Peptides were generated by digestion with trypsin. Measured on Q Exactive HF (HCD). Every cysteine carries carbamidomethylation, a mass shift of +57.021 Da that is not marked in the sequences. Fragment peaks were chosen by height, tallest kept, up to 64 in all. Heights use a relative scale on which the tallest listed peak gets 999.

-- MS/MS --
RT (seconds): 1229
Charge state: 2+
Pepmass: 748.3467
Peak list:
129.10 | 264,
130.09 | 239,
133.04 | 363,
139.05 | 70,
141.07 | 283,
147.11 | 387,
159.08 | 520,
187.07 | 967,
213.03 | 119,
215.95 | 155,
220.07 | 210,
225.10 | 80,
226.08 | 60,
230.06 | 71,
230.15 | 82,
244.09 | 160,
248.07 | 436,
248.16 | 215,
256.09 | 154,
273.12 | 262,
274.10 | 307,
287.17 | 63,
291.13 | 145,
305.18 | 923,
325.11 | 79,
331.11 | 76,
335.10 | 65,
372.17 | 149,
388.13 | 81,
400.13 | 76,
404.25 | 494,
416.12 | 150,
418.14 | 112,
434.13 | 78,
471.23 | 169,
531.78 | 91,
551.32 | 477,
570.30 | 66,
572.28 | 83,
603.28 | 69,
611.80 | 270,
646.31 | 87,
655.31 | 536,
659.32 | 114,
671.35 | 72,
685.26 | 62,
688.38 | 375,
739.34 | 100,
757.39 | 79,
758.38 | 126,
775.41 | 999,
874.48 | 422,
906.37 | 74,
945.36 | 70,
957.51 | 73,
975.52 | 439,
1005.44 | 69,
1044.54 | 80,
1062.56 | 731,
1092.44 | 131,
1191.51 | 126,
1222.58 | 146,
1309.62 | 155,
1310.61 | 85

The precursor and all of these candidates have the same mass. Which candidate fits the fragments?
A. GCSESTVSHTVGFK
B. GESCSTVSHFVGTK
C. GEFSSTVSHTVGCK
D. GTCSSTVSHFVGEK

Option: B; peptide: GESCSTVSHFVGTK.

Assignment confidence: 0.99
Peak identities:
| m/z | ion |
|---|---|
| 775.41 | y7 |
| 187.07 | b2 |
| 305.18 | y3 |
| 1062.56 | y10 |
| 655.31 | y12++ |
| 159.08 | a2 |
| 404.25 | y4 |
| 551.32 | y5 |
| 975.52 | y9 |
| 248.07 | internal-SC |
| 874.48 | y8 |
| 147.11 | y1 |
| 688.38 | y6 |
| 133.04 | imm C(cam) |
| 274.10 | b3 |
| 611.80 | y11++ |
| 129.10 | y1-H2O |
| 130.09 | y1-NH3 |
| 248.16 | y2 |
| 220.07 | internal-SC-CO |
| 471.23 | internal-VSHF |
| 1309.62 | y12 |
| 256.09 | b3-H2O |
| 416.12 | b4-H2O |
| 372.17 | internal-SHF |
| 1222.58 | y11 |
| 1092.44 | b10 |
| 1191.51 | b11 |
| 758.38 | y7-NH3 |
| 739.34 | prec-H2O++ |
| 531.78 | y10++ |
| 646.31 | y12-H2O++ |
| 230.15 | y2-H2O |
| 225.10 | internal-SH |
| 1044.54 | y10-H2O |
| 757.39 | y7-H2O |
| 434.13 | b4 |
| 957.51 | y9-H2O |
| 671.35 | y6-NH3 |
| 230.06 | internal-SC-H2O |
| 945.36 | b9 |
| 603.28 | y11-NH3++ |
| 335.10 | internal-SCS |
| 287.17 | y3-H2O |